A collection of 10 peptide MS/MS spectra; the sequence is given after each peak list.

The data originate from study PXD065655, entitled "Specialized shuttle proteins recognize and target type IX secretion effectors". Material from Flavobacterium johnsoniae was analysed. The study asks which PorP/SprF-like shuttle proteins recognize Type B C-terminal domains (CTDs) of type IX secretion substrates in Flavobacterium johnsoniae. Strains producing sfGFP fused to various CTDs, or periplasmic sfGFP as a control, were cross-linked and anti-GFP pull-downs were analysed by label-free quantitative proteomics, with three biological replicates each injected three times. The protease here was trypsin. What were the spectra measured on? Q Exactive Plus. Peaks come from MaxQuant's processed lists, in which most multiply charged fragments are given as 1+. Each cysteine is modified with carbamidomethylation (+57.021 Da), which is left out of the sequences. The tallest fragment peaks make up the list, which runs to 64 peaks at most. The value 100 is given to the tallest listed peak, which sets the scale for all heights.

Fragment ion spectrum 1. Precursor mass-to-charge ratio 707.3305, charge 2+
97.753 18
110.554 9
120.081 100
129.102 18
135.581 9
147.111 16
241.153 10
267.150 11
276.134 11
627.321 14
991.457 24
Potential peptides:
* GAFFSNYHTQNK	probable
Backbone bonds with an ion: 4 of 11 | Source protein: Beta-glucuronidase (Fjoh_4198, A5FC62) | Location: 65-76 | Order not shown by the fragments: G1-F3, S5-Y7, H8-N11
Fragment matches: 147.11 (y1), 627.32 (y5), 991.46 (y8), 276.13 (b3), 129.10 (y1-18), 120.08 (imm. F)

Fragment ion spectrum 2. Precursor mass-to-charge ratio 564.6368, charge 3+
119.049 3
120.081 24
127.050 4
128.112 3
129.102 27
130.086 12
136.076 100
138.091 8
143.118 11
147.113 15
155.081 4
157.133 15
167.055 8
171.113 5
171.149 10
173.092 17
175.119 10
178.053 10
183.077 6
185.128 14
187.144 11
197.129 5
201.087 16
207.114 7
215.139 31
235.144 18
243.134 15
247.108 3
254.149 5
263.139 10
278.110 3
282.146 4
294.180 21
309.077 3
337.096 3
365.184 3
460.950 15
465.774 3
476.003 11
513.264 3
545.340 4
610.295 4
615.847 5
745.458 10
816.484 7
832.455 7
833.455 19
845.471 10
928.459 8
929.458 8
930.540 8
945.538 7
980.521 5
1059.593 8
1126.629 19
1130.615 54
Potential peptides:
* EAVYVAENASLELKR	secure
Backbone bonds with an ion: 6 of 14 | Source protein: T9SS C-terminal target domain-containing protein (SAMN05444388_104392, A0A1M5N246) | Location: 318-332 | Order not shown by the fragments: E1-A2, V3-V5, A6-E7, N8-A9, S10-L11, E12-K14
Fragment matches: 175.12 (y1), 545.34 (y4), 745.46 (y6), 930.54 (y8), 465.77 (y8^2+), 1130.62 (y10), 201.09 (b2), 183.08 (b2-18), 282.15 (b3-18), 173.09 (a2), 136.08 (imm. Y)

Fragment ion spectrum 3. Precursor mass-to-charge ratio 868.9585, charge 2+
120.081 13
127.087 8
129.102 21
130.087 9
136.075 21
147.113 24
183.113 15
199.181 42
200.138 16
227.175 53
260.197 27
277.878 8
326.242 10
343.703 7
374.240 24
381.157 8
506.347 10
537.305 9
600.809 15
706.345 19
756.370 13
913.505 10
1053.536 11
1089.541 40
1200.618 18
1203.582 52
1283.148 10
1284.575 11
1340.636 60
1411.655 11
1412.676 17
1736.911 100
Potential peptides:
* ILVAHNSGFNFYNLK	secure
Backbone bonds with an ion: 10 of 14 | Order not shown by the fragments: S7-N10
Fragment matches: 147.11 (y1), 260.20 (y2), 374.24 (y3), 537.31 (y4), 1089.54 (y9), 1203.58 (y10), 1340.64 (y11), 1411.66 (y12), 706.35 (y12^2+), 227.18 (b2), 326.24 (b3), 1053.54 (b10), 1200.62 (b11), 600.81 (b11^2+), 129.10 (y1-18), 130.09 (y1-17), 199.18 (a2), 1736.91 (p), 120.08 (imm. F), 136.08 (imm. Y)

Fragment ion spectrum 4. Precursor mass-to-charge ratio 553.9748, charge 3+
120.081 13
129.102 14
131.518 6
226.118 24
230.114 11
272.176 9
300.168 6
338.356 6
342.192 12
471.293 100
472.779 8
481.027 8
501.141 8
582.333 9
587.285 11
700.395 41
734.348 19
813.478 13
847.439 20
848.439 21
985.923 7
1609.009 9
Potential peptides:
* (pyro)-QAFKEFLITQPQVK	probable
Backbone bonds with an ion: 5 of 13 | Source protein: Predicted pyrophosphatase or phosphodiesterase, AlkP superfamily (SAMN05444388_102662, A0A1M5JRF8) | Location: 413-426 | Order not shown by the fragments: Q1-E5, T9-Q10, P11-K14
Fragment matches: 471.29 (y4), 700.40 (y6), 813.48 (y7), 587.29 (b5), 734.35 (b6), 847.44 (b7), 129.10 (y1-18), 582.33 (y5-17), 342.19 (y6-17^2+), 226.12 (int(QP)), 230.11 (int(TQ)), 120.08 (imm. F), 848.44 (b7 13C)

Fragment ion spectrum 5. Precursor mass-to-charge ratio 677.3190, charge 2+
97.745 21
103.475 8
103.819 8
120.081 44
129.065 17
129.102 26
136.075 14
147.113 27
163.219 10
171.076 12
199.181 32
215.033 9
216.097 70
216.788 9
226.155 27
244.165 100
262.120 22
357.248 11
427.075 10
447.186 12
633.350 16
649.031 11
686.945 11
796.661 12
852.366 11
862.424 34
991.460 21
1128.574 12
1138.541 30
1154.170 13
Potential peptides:
* TNFEDNFEIPK	secure
Backbone bonds with an ion: 7 of 10 | Order not shown by the fragments: T1-N2, D5-N6, F7-E8
Fragment matches: 147.11 (y1), 244.17 (y2), 357.25 (y3), 633.35 (y5), 862.42 (y7), 991.46 (y8), 1138.54 (y9), 216.10 (b2), 129.10 (y1-18), 226.16 (y2-18), 262.12 (int(NF)), 120.08 (imm. F)

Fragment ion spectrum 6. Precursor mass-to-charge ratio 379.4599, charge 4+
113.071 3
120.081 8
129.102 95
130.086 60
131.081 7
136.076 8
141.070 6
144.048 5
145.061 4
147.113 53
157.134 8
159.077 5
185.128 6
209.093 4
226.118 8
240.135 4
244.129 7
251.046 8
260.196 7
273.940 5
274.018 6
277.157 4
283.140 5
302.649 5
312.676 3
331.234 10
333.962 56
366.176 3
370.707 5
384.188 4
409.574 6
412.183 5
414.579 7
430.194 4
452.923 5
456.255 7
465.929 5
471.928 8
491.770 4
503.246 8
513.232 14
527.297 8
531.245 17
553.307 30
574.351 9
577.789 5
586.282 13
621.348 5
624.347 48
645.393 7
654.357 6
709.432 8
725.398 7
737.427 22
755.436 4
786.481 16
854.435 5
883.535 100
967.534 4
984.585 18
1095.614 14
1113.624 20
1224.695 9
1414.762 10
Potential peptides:
* TGDKETPARLDAIK	secure
Backbone bonds with an ion: 10 of 13 | Order not shown by the fragments: A8-D11
Fragment matches: 147.11 (y1), 260.20 (y2), 331.23 (y3), 786.48 (y7), 883.54 (y8), 984.59 (y9), 1113.62 (y10), 414.58 (y11^3+), 452.92 (y12^3+), 471.93 (y13^3+), 159.08 (b2), 531.25 (b5), 129.10 (y1-18), 130.09 (y1-17), 1095.61 (y10-18), 1224.70 (y11-17), 384.19 (b4-18), 513.23 (b5-18), 131.08 (a2), 503.25 (a5), 157.13 (int(AI-28)), 185.13 (int(AI)), 244.13 (int(DK)), 430.19 (int(GDKE)), 456.26 (int(ARLD)), 553.31 (int(PARLD)), 624.35 (int(PARLDA))

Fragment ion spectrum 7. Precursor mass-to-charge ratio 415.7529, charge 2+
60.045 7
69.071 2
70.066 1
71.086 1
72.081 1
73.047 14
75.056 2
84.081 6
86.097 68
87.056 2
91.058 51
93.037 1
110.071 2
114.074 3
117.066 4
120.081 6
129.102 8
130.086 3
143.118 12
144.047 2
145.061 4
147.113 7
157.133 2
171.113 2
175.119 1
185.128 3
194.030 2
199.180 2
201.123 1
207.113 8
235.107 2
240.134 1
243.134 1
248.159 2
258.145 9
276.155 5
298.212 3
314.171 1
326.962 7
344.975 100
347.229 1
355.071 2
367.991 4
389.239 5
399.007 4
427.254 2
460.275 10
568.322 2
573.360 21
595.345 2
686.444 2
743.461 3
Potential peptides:
* SGILALEK	secure
Backbone bonds with an ion: 7 of 7 | Order not shown by the fragments: none
Fragment matches: 147.11 (y1), 276.16 (y2), 389.24 (y3), 460.28 (y4), 573.36 (y5), 686.44 (y6), 743.46 (y7), 145.06 (b2), 258.15 (b3), 129.10 (y1-18), 130.09 (y1-17), 240.13 (b3-18), 60.05 (a1), 117.07 (a2), 298.21 (int(ILA)), 314.17 (int(ALE)), 427.25 (int(LALE)), 84.08 (imm. K-17), 86.10 (imm. L/I)

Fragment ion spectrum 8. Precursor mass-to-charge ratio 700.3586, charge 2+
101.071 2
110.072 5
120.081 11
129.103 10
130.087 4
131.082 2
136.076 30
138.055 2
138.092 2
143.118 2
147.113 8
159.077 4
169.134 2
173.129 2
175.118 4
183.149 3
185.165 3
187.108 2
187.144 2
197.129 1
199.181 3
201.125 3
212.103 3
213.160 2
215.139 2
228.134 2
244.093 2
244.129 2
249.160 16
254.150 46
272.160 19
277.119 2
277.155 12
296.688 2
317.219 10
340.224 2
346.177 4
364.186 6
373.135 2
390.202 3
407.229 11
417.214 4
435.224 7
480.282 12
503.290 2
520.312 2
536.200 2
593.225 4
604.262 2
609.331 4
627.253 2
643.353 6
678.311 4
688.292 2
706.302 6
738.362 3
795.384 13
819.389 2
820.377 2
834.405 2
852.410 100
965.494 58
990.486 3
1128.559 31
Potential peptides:
* ASLYLGGEEYGIK	secure
Backbone bonds with an ion: 10 of 12 | Source protein: Uncharacterized protein (SAMN05444388_101165, A0A1M5FY94) | Location: 117-129 | Order not shown by the fragments: A1-S2, G11-I12
Fragment matches: 147.11 (y1), 317.22 (y3), 480.28 (y4), 609.33 (y5), 738.36 (y6), 795.38 (y7), 852.41 (y8), 965.49 (y9), 1128.56 (y10), 159.08 (b2), 272.16 (b3), 435.22 (b4), 129.10 (y1-18), 130.09 (y1-17), 834.41 (y8-18), 254.15 (b3-18), 417.21 (b4-18), 131.08 (a2), 407.23 (a4), 173.13 (int(SL-28)), 201.13 (int(SL)), 228.13 (int(LGG)), 244.09 (int(GGE)), 249.16 (int(LY-28)), 277.16 (int(LY)), 346.18 (int(SLY-18)), 364.19 (int(SLY)), 373.14 (int(GGEE)), 136.08 (imm. Y)

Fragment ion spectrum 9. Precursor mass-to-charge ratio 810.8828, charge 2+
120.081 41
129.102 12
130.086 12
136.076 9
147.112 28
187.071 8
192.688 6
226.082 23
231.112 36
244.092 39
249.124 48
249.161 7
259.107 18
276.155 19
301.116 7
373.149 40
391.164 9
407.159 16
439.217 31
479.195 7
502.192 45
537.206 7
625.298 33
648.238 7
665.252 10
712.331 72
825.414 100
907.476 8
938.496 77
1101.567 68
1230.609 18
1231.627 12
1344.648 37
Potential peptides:
* EFNEYILSWYEK	secure
Backbone bonds with an ion: 10 of 11 | Source protein: Formylglycine-generating enzyme, required for sulfatase activity, contains SUMF1/FGE domain (SAMN05444388_105163, A0A1M5NXV8) | Location: 148-159 | Order not shown by the fragments: E1-F2
Fragment matches: 147.11 (y1), 276.16 (y2), 439.22 (y3), 625.30 (y4), 712.33 (y5), 825.41 (y6), 938.50 (y7), 1101.57 (y8), 1230.61 (y9), 1344.65 (y10), 391.16 (b3), 129.10 (y1-18), 130.09 (y1-17), 259.11 (b2-18), 373.15 (b3-18), 502.19 (b4-18), 665.25 (b5-18), 249.12 (a2), 226.08 (int(NE-18)), 244.09 (int(NE)), 407.16 (int(NEY)), 479.20 (int(WYE)), 120.08 (imm. F), 136.08 (imm. Y)

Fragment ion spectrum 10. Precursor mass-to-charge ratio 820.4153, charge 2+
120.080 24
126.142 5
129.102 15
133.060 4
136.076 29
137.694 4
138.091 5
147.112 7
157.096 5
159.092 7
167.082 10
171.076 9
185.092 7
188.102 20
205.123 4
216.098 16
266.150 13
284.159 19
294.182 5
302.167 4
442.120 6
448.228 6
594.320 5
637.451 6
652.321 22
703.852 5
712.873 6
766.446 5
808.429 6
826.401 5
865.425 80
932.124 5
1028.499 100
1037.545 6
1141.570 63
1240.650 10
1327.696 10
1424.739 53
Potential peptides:
* NTPSVLYGGVGFSWR	secure
Backbone bonds with an ion: 8 of 14 | Order not shown by the fragments: N1-T2, G8-V10, G11-F12, S13-R15
Fragment matches: 448.23 (y3), 652.32 (y5), 865.43 (y8), 1028.50 (y9), 1141.57 (y10), 1240.65 (y11), 1327.70 (y12), 1424.74 (y13), 712.87 (y13^2+), 216.10 (b2), 703.85 (y13-18^2+), 594.32 (b6-18), 188.10 (a2), 129.10 (int(GV-28)), 157.10 (int(GV)), 167.08 (int(PS-18)), 185.09 (int(PS)), 266.15 (int(PSV-18)), 284.16 (int(PSV)), 120.08 (imm. F), 136.08 (imm. Y), 159.09 (imm. W)